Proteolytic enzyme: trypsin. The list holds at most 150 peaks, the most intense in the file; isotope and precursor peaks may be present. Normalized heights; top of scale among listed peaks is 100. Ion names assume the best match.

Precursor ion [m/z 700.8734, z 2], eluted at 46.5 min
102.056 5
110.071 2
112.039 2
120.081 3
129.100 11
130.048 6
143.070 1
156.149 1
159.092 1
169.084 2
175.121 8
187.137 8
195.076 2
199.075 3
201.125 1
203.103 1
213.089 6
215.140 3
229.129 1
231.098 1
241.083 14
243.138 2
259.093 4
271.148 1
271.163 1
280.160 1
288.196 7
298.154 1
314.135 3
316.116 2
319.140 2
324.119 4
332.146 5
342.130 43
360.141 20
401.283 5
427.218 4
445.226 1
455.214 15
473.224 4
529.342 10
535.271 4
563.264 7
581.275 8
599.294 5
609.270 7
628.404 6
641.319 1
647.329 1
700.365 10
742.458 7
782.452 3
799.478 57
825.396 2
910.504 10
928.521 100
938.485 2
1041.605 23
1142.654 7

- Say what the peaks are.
  175.12 y1+ +R, 401.28 y3+ +IL, 529.34 y4+ +Q, 742.46 y6+ +NV, 799.48 y7+ +G, 928.52 y8+ +E, 1041.61 y9+ +I, 1142.65 y10+ +T, 130.05 b1+ +(+42.01)-S, 259.09 b2+ +E, 360.14 b3+ +T, 473.22 b4+ +I, 782.45 y7-NH3+, 910.50 y8-H2O+, 241.08 b2-H2O+, 342.13 b3-H2O+, 455.21 b4-H2O+, 102.06 a1+, 231.10 a2+, 332.15 a3+, 215.14 internal-TI

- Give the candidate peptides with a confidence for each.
  (+42.01)-SETIEGNVQILR - almost certain, 99%

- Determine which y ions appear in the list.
  y1, y3, y4, y6, y7, y8, y9 and y10.

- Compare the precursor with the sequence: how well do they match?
  The calculated m/z equals 700.8726; accordingly, the error equals +1.1 ppm.

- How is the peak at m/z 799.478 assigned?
  m/z 799.478 is due to y7+, that is, the last 7 residues (GNVQILR), charge 1+.